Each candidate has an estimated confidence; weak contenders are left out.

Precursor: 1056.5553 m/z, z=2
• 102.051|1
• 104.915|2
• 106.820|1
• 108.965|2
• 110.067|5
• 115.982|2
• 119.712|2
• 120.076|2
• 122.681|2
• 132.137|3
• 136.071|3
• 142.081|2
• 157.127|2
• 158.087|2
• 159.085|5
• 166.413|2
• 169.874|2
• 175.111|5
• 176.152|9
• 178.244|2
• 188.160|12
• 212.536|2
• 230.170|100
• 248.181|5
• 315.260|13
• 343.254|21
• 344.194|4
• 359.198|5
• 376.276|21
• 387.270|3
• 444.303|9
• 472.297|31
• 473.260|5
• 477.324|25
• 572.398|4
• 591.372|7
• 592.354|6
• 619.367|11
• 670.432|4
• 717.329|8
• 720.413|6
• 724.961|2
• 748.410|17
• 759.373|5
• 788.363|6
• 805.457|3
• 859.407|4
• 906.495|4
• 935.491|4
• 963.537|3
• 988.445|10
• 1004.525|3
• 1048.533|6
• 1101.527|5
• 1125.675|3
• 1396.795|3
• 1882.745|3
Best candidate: (+229.16)-IEFEWNTGTNVDTK(+229.16), 0.99
Mods: a TMT 6/10/11-plex tag on the N-terminus and a TMT 6/10/11-plex tag on K14; Formula: C89[13C]8H148N20[15N]2O30; Monoisotopic mass: 2111.0941 Da; Intensity explained: 65%; Backbone bonds with an ion: 10 of 13; Protein match: Apolipoprotein B-100 (APOB, P04114); Location: 1174-1187
Annotation: 230.17 intact tag | 315.26 a1 | 343.25 b1 | 376.28 y1 | 444.30 a2 | 472.30 b2 | 473.26 y7-H2O(2+) | 477.32 y2 | 591.37 a3 | 592.35 y3 | 619.37 b3 | 720.41 a4 | 748.41 b4 | 805.46 y5 | 963.54 y7 | 1048.53 b6

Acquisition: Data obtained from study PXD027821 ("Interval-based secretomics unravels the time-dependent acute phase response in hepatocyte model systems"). Derived from Homo sapiens. Sample details: material: secretome (cell culture supernatant). Enzymatic digestion was performed using trypsin. Instrument = Q Exactive.